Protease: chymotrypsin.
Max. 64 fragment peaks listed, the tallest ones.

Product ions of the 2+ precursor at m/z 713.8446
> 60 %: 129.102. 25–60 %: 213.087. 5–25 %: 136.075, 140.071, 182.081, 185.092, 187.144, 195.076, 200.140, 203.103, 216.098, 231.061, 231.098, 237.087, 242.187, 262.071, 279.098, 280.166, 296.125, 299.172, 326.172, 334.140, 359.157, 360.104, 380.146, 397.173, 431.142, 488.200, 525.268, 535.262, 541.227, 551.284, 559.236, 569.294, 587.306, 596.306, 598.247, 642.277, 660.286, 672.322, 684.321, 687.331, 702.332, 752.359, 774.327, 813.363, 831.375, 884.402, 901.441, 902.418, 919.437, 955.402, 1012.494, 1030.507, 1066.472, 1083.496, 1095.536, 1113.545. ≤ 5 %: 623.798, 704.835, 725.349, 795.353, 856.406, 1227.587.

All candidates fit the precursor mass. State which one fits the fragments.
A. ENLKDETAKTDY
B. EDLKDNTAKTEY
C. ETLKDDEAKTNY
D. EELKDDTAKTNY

ETLKDDEAKTNY, listed as C. How many b and y ions does each candidate match? 2 for A, 2 for B, 14 for C and 8 for D.

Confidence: probable, 90%
Peak identities:
182.081 y1+
296.125 y2+
397.173 y3+
525.268 y4+
596.306 y5+
725.349 y6+
955.402 y8+
1083.496 y9+
231.098 b2+
587.306 b5+
702.332 b6+
831.375 b7+
902.418 b8+
1030.507 b9+
279.098 y2-NH3+
380.146 y3-NH3+
1066.472 y9-NH3+
213.087 b2-H2O+
326.172 b3-H2O+
569.294 b5-H2O+
684.321 b6-H2O+
813.363 b7-H2O+
884.402 b8-H2O+
1012.494 b9-H2O+
1113.545 b10-H2O+
1227.587 b11-H2O+
203.103 a2+
704.835 p-H2O++
200.140 internal-AK
216.098 internal-TN
231.061 internal-DD
242.187 internal-LK
359.157 internal-KDD
360.104 internal-DDE
431.142 internal-DDEA
488.200 internal-KDDE
136.075 immonium Y